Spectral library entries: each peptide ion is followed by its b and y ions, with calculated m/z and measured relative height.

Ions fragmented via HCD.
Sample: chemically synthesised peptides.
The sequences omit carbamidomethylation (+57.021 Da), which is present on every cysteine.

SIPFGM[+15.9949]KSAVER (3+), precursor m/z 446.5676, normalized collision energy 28
175.119 42 y1
201.123 121 b2
237.637 2 y4^2+
281.153 9 y5^2+
304.162 18 y2
345.201 7 y6^2+
403.230 49 y3
418.718 13 y7^2+
447.229 226 y8^2+
474.267 60 y4
520.763 267 y9^2+
561.299 102 y5
569.290 999 y10^2+
689.394 33 y6
836.429 6 y7
893.451 41 y8
1040.519 12 y9

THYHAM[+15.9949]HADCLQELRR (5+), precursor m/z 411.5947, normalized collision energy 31
175.119 384 y1
222.656 640 y3^2+
239.114 406 b2
270.122 103 b4^2+
272.168 16 y6^3+
287.177 82 y4^2+
298.794 52 b7^3+
305.640 18 b5^2+
325.512 19 y7^3+
351.206 561 y5^2+
360.815 83 b9^3+
402.177 186 b3
407.748 428 y6^2+
433.219 333 y10^3+
444.304 49 y3
447.687 99 b7^2+
483.206 25 b8^2+
487.764 999 y7^2+
505.910 41 y12^3+
539.236 59 b4
540.719 137 b9^2+
545.277 655 y8^2+
551.596 95 y13^3+
580.796 584 y9^2+
610.273 21 b5
620.735 83 b10^2+
649.325 238 y10^2+
757.309 63 b6

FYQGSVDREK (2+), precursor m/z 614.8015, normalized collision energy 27
147.113 63 y1
276.155 18 y2
311.139 326 b2
432.257 177 y3
439.198 153 b3
459.736 591 y8^2+
477.227 15 b8^2+
496.219 36 b4
541.267 478 y9^2+
547.283 129 y4
583.251 23 b5
646.352 93 y5
682.320 11 b6
733.384 144 y6
790.405 999 y7
797.346 37 b7
918.464 699 y8
953.448 22 b8
1081.527 50 y9
1082.490 90 b9

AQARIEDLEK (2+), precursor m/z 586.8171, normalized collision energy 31
147.113 757 y1
200.103 93 b2
276.155 194 y2
389.239 276 y3
392.701 29 b7^2+
427.241 23 b4
504.266 35 y4
669.368 89 b6
784.395 999 b7
897.479 393 b8
973.531 68 y8
1026.521 580 b9

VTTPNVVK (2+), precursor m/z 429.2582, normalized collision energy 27
147.113 174 y1
201.123 304 b2
246.181 112 y2
278.676 152 y5^2+
329.200 92 y6^2+
345.250 47 y3
379.724 4 y7^2+
459.293 63 y4
513.267 25 b5
556.345 782 y5
612.335 17 b6
657.393 999 y6
758.441 620 y7

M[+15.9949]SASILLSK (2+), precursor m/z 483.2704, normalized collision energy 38
147.113 366 y1
234.145 999 y2
235.075 354 b2
306.112 124 b3
347.229 576 y3
393.144 39 b4
460.313 554 y4
573.397 138 y5
660.429 291 y6
731.466 135 y7
818.498 80 y8

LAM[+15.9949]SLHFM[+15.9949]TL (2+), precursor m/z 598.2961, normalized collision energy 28
132.102 292 y1
185.128 999 b2
233.150 744 y2
332.164 263 b3
335.173 96 b6^2+
380.185 108 y3
408.707 221 b7^2+
419.196 92 b4
482.225 232 b8^2+
506.236 28 y8^2+
527.253 101 y4
532.280 53 b5
532.749 209 b9^2+
541.754 44 y9^2+
664.312 559 y5
669.339 378 b6
777.396 134 y6
816.407 345 b7
864.428 697 y7
963.443 285 b8
1011.464 682 y8
1064.490 175 b9
1082.501 521 y9